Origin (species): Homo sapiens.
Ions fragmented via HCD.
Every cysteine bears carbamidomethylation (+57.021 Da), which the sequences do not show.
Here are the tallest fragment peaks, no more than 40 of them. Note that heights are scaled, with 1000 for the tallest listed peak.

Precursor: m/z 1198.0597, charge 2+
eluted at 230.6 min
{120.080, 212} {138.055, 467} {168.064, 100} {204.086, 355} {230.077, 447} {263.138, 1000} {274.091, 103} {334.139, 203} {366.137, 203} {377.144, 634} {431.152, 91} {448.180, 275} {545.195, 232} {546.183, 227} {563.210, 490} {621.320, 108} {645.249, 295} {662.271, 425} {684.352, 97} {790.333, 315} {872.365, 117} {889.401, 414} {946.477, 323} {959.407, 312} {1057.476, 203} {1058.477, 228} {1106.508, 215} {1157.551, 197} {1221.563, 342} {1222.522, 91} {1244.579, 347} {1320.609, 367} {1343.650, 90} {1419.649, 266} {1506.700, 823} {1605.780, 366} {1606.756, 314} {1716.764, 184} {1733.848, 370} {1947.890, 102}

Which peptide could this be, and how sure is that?
DNFADVQVSVVDCPDLTKEPF
Estimated confidence: 0.99

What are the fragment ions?
120.08	imm F
230.08	b2
263.14	y2
334.14	int. FAD
377.14	b3
431.15	b4-NH3
448.18	b4
545.20	b5-H2O
546.18	b5-NH3
563.21	b5
621.32	y5
645.25	b6-NH3
662.27	b6
684.35	int. PDLTKE
790.33	b7
872.37	b8-NH3
889.40	b8
946.48	y8
959.41	b9-NH3
1057.48	b10-H2O
1058.48	b10-NH3
1106.51	y9
1157.55	b11-NH3
1320.61	y11
1506.70	y13
1605.78	y14
1733.85	y15